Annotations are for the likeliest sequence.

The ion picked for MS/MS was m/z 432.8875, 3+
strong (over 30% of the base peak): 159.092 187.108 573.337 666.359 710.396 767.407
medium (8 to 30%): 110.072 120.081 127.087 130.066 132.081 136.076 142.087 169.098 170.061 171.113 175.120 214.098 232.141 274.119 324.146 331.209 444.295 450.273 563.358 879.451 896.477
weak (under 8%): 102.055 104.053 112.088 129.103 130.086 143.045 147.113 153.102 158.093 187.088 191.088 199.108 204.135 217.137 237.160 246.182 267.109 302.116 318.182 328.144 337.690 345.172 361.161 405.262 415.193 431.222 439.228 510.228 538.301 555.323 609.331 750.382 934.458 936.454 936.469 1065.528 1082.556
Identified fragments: 187.108 = a2 | 710.396 = y6 | 159.092 = imm W | 573.337 = y5 | 110.072 = imm H | 175.120 = y1 | 879.451 = y7-NH3 | 444.295 = y4 | 896.477 = y7 | 331.209 = y3 | 324.146 = int(WH) | 232.141 = y2 | 158.093 = y1-NH3 | 267.109 = int(HE) | 1065.528 = b8 | 112.088 = imm R-NH3 | 510.228 = int(WWH) | 102.055 = imm E | 555.323 = y5-H2O | 1082.556 = y8
Leading candidate: DVWWHEIVGR
P(correct): 0.99
Mods: none
Molecular formula: C61H85N17O15
Precursor mass error: -0.3 ppm
Matched intensity: 54%
From protein: Acetyl-coenzyme A synthetase (acsA2, A0ABY3Z215)
Observed mass: 1295.641 Da

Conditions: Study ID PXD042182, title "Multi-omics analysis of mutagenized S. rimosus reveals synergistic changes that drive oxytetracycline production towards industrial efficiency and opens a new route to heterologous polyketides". Sample: Streptomyces rimosus subsp. rimosus. The peptides come from proteins digested with trypsin. Spectra from Q Exactive HF. Multiply charged fragments may be listed at their singly charged m/z, since the data were charge-deconvoluted.